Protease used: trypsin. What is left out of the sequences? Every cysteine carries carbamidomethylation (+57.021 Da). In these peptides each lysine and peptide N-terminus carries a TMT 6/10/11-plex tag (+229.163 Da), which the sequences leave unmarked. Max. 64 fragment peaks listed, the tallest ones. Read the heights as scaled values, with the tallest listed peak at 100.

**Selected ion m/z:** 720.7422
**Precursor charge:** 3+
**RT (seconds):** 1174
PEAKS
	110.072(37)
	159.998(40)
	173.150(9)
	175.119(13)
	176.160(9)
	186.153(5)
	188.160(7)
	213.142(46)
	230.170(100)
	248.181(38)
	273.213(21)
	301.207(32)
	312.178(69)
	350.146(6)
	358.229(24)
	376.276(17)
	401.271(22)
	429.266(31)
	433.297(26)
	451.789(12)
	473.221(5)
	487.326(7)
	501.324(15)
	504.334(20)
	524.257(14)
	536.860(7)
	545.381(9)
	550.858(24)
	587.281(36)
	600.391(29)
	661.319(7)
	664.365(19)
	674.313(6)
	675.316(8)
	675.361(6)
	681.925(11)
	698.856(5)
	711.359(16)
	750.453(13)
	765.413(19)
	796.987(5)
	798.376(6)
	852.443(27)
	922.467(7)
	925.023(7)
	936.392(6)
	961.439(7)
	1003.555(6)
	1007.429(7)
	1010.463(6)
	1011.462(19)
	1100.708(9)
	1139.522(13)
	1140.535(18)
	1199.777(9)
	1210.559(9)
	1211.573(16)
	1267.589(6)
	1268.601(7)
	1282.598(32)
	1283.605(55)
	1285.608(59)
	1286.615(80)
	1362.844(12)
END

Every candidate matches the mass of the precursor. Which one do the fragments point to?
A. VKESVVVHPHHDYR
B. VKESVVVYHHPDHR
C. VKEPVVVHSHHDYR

Result: B, VKESVVVYHHPDHR. b and y ions matched: 8 for A, 16 for B and 1 for C.

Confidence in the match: 0.99
Assigned peaks: [(110.072, "imm H"), (175.119, "y1"), (230.170, "cleaved tag"), (312.178, "y2"), (350.146, "HPD internal"), (451.789, "b4^2"), (501.324, "b5^2"), (524.257, "y4"), (550.858, "b6^2"), (600.391, "b7^2"), (661.319, "y5"), (681.925, "b8^2"), (750.453, "b9^2"), (798.376, "y6"), (925.023, "b12^2"), (961.439, "y7"), (1100.708, "b6"), (1199.777, "b7"), (1362.844, "b8")]